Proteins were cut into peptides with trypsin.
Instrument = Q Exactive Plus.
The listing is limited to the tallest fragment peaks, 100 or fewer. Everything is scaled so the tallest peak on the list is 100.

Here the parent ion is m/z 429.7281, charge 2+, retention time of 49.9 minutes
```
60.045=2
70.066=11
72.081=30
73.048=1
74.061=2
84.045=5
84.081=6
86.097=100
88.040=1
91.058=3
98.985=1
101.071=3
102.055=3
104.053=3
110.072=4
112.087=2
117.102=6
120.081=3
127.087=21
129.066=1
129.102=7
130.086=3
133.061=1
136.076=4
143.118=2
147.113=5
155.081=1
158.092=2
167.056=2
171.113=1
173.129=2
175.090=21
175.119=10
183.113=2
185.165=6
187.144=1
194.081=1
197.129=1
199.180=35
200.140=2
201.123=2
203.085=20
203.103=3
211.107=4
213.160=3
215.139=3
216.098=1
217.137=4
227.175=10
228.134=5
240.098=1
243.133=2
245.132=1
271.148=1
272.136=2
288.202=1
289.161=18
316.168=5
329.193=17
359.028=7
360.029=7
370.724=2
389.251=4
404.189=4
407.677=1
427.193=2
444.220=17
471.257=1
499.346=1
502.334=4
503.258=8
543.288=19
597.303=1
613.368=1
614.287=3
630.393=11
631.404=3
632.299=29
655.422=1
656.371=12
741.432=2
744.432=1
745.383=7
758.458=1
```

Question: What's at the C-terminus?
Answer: Residue: arginine (R).

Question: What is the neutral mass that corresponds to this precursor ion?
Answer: The neutral mass is 857.442 Da, from (m/z − 1.00728) × 2.

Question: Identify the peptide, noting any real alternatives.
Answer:
#1 AMIVN(deam)GPR, confident

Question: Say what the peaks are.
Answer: y1 at 175.12 | y3 at 329.19 | y4 at 444.22 | y5 at 543.29 | y6 at 656.37 | b2 at 203.09 | b3 at 316.17 | y1-17 at 158.09 | y4-17 at 427.19 | a2 at 175.09 | internal-GP-28 at 127.09 | internal-GP at 155.08 | internal-IV-28 at 185.17 | internal-IV at 213.16 | internal-MI-28 at 217.14 | internal-MI at 245.13 | Imm-P at 70.07 | Imm-V at 72.08 | Imm-L/I at 86.10 | Imm-M at 104.05 | Imm-R-17 at 112.09

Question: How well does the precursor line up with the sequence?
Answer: Error in ppm: -1.5 (calculated m/z 429.7287).